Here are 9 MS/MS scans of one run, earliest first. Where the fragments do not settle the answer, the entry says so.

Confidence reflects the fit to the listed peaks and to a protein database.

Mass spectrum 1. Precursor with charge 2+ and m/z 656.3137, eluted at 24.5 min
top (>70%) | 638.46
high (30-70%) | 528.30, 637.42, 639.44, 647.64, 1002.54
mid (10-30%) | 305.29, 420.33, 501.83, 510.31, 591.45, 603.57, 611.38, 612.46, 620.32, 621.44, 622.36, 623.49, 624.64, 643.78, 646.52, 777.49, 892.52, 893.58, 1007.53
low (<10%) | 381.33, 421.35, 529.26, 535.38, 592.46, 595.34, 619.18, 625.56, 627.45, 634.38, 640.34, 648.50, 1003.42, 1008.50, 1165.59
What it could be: {"SREYQLN[+0.9840]DSAK": "98%"}
Error: +2.0 ppm; Bond coverage: 4 of 10; Source protein: Guanine nucleotide-binding protein G(o) subunit alpha (Gnao1, P18872)
Labelled peaks:
- y3 +SAK, 305.29
- y4 +D, 420.33
- y5 +N[+0.9840], 535.38
- b6, 777.49
- b7 +N[+0.9840], 892.52
- b8 +D, 1007.53
- b10 +SA, 1165.59
- p-H2O^2, 647.64
- b7+i, 893.58
- b8+i, 1008.50

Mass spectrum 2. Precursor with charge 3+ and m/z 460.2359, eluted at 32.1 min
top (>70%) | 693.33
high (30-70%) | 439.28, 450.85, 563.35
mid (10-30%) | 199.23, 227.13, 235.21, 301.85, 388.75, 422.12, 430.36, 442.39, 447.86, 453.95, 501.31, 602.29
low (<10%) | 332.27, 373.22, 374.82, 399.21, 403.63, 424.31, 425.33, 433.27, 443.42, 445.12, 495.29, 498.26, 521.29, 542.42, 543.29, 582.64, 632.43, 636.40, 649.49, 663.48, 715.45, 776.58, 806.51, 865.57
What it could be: {"PHPYPALTPEQK with an M+1 precursor": "90%"}
Bond coverage: 5 of 11; Source protein: Fructose-bisphosphate aldolase A (Aldoa, P05064)
Labelled peaks:
- y4, 501.31
- y5 +T, 602.29
- y5^2, 301.85
- y6 +L, 715.45
- y8^2 +PA, 442.39
- b2 +PH, 235.21
- b4 +PY, 495.29
- b6 +PA, 663.48
- b7 +L, 776.58
- b7^2, 388.75
- b8^2 +T, 439.28
- y8-H2O, 865.57
- y10-H2O^2, 563.35
- b8-H2O^2, 430.36
- p-H2O^3, 453.95

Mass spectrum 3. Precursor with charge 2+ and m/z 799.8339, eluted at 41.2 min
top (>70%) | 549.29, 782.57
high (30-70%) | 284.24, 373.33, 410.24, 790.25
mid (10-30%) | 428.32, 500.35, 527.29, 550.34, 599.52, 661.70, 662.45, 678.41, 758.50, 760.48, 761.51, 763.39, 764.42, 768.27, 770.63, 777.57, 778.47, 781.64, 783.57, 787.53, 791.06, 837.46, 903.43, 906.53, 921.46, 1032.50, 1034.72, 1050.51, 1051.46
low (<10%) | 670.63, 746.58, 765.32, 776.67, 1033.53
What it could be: {"EFC[+57.0215]QQEVEPMC[+71.0371]K": "65%"}
Labelled peaks:
- y4, 549.29
- y5 +E, 678.41
- y6 +V, 777.57
- y7 +E, 906.53
- b7, 921.46
- b8 +E, 1050.51
- y6-NH3, 760.48
- b7-H2O, 903.43
- b8-H2O, 1032.50
- y4+i, 550.34
- y6+i, 778.47
- b8+i, 1051.46

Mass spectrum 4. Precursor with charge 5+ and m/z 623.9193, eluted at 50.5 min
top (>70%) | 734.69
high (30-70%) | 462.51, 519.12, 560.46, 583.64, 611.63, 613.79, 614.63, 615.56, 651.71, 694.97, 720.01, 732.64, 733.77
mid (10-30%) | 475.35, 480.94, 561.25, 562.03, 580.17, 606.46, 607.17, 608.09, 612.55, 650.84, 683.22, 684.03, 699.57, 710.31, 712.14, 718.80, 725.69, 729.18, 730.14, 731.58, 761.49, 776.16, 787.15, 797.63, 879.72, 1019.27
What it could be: {"ALSDHHVYLEGTLLKPN[+0.9840]M[+15.9949]VTPGHAC[+57.0215]PIK": "65%"}
Labelled peaks:
- y11^2, 613.79
- y13^2 +PN[+0.9840], 720.01
- b8^2, 462.51
- b9^2 +L, 519.12
- b10^2 +E, 583.64
- b13^2 +GTL, 718.80
- b18^2, 1019.27

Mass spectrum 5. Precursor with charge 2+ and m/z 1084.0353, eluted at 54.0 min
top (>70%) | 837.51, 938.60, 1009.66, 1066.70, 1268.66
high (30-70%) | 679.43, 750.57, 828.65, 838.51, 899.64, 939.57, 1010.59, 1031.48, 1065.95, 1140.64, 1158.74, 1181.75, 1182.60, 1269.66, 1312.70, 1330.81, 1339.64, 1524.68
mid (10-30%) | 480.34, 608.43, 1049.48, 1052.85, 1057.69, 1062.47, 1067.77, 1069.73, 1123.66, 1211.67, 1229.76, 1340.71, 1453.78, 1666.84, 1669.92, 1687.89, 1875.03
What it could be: {"TVQTAAANAASTAATSAAQN[+0.9840]AFK": "90%"}
Error: +0.3 ppm; Bond coverage: 12 of 22; Source protein: Secretory carrier-associated membrane protein 1 (Scamp1, Q8K021)
Labelled peaks:
- y4, 480.34
- y5 +Q, 608.43
- y6 +A, 679.43
- y7 +A, 750.57
- y8 +S, 837.51
- y9 +T, 938.60
- y10 +A, 1009.66
- y12 +TA, 1181.75
- y13 +S, 1268.66
- y14 +A, 1339.64
- y16 +NA, 1524.68
- y18 +AA, 1666.84
- b9, 828.65
- b10 +A, 899.64
- b13 +STA, 1158.74
- b14 +A, 1229.76
- b15 +T, 1330.81
- b19, 1687.89
- b12-H2O, 1069.73
- b14-H2O, 1211.67
- b19-H2O, 1669.92
- y8+i, 838.51
- y9+i, 939.57
- y10+i, 1010.59
- y13+i, 1269.66
- y14+i, 1340.71

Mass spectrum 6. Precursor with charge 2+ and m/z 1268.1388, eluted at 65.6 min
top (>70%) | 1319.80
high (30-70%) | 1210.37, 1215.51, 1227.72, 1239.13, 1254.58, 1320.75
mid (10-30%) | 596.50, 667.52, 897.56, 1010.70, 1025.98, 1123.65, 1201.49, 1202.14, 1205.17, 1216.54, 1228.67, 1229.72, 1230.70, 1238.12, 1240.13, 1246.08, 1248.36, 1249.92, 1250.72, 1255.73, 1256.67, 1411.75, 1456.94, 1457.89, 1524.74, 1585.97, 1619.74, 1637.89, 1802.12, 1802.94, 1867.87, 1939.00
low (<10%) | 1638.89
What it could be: {"DQLQTFSEEHPVLLTEAPLNPR with an M+1 precursor": "90%"}
Bond coverage: 11 of 21; Source protein: Alpha-centractin (Actr1a, P61164)
Labelled peaks:
- y5, 596.50
- y6 +A, 667.52
- y8 +TE, 897.56
- y9 +L, 1010.70
- y10 +L, 1123.65
- y12 +PV, 1319.80
- y13 +H, 1456.94
- y14 +E, 1585.97
- y16 +SE, 1802.12
- y18^2 +TF, 1025.98
- y21^2 +QLQ, 1210.37
- b10, 1215.51
- b12 +PV, 1411.75
- b13 +L, 1524.74
- b14 +L, 1637.89
- b16 +TE, 1867.87
- b17 +A, 1939.00
- b14-H2O, 1619.74
- b10+i, 1216.54
- y12+i, 1320.75
- y13+i, 1457.89
- b14+i, 1638.89
- y16+i, 1802.94

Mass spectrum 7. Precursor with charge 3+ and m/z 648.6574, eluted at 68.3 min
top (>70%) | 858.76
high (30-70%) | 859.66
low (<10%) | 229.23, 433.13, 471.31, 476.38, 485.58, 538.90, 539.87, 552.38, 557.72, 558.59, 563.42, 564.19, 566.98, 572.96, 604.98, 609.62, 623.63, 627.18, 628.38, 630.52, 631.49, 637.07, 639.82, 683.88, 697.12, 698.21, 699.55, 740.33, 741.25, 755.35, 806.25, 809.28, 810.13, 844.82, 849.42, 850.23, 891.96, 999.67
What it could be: {"RTHN[+0.9840]GESVSYLFSHVPL": "40%"}
Labelled peaks:
- y2 +PL, 229.23
- y6, 699.55
- b9^2, 485.58
- b11^2 +YL, 623.63
- b12^2 +F, 697.12
- b15^2 +SHV, 858.76

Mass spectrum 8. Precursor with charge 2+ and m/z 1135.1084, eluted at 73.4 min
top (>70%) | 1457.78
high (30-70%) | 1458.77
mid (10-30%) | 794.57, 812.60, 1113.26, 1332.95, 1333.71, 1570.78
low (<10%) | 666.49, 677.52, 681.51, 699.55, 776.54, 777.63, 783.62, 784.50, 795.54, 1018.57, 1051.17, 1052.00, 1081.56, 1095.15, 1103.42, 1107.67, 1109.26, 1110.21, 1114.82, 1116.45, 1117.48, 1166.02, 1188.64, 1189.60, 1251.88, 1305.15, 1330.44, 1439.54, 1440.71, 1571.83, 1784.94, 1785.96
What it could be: {"GVQTVTLIPGDGIGPEISASVMK": "60%"}
Labelled peaks:
- y10, 1018.57
- y12 +GI, 1188.64
- y15 +PGD, 1457.78
- y16 +I, 1570.78
- y18 +TL, 1784.94
- b7, 699.55
- b8 +I, 812.60
- b11 +PGD, 1081.56
- b13 +GI, 1251.88
- b7-H2O, 681.51
- b8-H2O, 794.57
- y12+i, 1189.60
- y15+i, 1458.77
- y16+i, 1571.83
- y18+i, 1785.96

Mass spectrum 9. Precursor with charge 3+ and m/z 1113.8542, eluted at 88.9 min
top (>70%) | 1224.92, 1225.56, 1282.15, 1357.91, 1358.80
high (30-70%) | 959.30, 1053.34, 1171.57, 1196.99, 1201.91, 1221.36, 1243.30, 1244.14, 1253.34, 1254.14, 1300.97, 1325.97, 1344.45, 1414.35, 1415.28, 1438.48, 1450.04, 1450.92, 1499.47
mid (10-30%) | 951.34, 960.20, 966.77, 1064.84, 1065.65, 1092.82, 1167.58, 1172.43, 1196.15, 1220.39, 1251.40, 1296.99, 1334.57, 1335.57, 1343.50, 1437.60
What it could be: {"VEIVAINDPFIDLN[+0.9840]YM[+15.9949]VYMFQYDSTHGK": "40%", "VEIVAINDPFIDLNYM[+15.9949]VYMFQ[+0.9840]YDSTHGK": "20%", "VEIVAIN[+0.9840]DPFIDLNYM[+15.9949]VYMFQYDSTHGK": "10%", "VEIVAIN[+0.9840]DPFIDLNYMVYM[+15.9949]FQYDSTHGK": "5%"}
Positional isomers that this scan does not fully resolve.
Labelled peaks for the first candidate:
- y17^2, 1064.84
- y21^2, 1300.97
- y22^2 +N, 1357.91
- b9 or y15^2, 951.34
- y24^2 or b24^2, 1450.04

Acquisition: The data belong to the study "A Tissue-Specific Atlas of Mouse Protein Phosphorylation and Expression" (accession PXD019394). Biological source: Mus musculus. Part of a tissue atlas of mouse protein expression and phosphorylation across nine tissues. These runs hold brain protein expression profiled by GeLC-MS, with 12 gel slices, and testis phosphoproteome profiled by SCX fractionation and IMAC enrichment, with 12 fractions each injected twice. The sample was digested using trypsin. Run on LTQ Orbitrap, fragmented with CID. Fragment masses are of low resolution, good to about 0.5 m/z.